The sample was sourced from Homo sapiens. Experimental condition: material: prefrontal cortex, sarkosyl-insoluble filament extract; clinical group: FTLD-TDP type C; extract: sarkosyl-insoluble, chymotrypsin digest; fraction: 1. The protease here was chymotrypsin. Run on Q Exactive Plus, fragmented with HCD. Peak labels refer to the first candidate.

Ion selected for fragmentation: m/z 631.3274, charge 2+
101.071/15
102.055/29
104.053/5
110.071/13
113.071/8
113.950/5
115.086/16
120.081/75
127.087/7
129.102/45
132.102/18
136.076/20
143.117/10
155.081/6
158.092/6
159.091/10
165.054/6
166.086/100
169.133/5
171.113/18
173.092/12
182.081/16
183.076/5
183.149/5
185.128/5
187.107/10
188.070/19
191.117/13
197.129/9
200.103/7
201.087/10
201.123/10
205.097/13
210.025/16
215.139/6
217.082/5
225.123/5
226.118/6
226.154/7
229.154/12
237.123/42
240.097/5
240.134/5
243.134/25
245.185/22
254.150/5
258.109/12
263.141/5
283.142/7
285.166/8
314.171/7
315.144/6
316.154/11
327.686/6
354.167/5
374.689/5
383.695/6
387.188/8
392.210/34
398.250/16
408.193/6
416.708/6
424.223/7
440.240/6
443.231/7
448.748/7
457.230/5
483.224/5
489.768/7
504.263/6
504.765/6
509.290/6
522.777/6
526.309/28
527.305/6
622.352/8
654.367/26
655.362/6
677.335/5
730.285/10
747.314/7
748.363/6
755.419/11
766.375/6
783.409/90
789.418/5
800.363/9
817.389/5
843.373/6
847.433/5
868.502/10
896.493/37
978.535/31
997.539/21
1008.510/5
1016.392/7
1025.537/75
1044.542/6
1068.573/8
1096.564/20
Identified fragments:
imm(Q)	101.071
imm(E)	102.055
imm(F)	120.081
y1	166.086
internal EA-CO	173.092
internal EA-H2O	183.076
internal EA	201.087
internal EL-CO	215.139
internal EL-H2O	225.123
y2	237.123
internal QE-H2O	240.097
internal EL	243.134
internal QE	258.109
b2	285.166
internal LEA	314.171
b5++	327.686
b6-NH3++	383.695
b6++	392.210
b3	398.250
b7-NH3++	440.240
b7++	448.748
b8-H2O++	504.263
b8-H2O++ M+1	504.765
b4	526.309
b5	654.367
a6	755.419
b6	783.409
a7	868.502
b7	896.493
a8	997.539
b8-NH3	1008.510
b8	1025.537
a9	1068.573
b9	1096.564
Candidate peptides:
#1 RQLQQELEAF: 0.99
Mods: none; Theoretical neutral mass: 1260.6463 Da; Share of listed intensity explained: 56%; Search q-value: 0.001; Organism: Homo sapiens